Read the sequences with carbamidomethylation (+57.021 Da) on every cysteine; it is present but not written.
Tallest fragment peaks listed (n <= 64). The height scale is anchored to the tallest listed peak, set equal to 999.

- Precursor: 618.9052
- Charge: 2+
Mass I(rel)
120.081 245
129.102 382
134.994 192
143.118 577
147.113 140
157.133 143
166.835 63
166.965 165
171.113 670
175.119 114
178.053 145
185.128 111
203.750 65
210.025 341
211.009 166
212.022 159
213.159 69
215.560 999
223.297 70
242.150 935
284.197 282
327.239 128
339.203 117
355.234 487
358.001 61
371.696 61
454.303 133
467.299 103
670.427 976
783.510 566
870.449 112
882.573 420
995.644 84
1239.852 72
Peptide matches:
  AVALVLPQLKGK [99%]
Elemental formula: C58H105N15O14; Calculated monoisotopic mass: 1235.7965 Da; Error: -0.6 ppm; Explained intensity: 67%; Bond coverage: 6 of 11; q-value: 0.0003; Organism: Brachypodium distachyon; Residues the ladder does not order: A1-V2, P7-G11
Marked peaks: y6 (670.43); b3 (242.15); b2 (171.11); a2 (143.12); y7 (783.51); b4 (355.23); y8 (882.57); y1-18 (129.10); internal VAL (284.20); internal AL-28 (157.13); y1 (147.11); b5 (454.30); a4 (327.24); internal LPQ (339.20); internal AL (185.13); internal PQLK (467.30); internal LV (213.16)

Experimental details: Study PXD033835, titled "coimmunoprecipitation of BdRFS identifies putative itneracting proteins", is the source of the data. Derived from Brachypodium distachyon. Recorded for this sample: material: leaf; health: healthy; extract: co-immunoprecipitation eluate, in-gel trypsin digest. The protease used was trypsin. Acquisition was done on Q Exactive HF. Processing: isotope clusters collapsed and converted to charge 1; other peaks left as measured.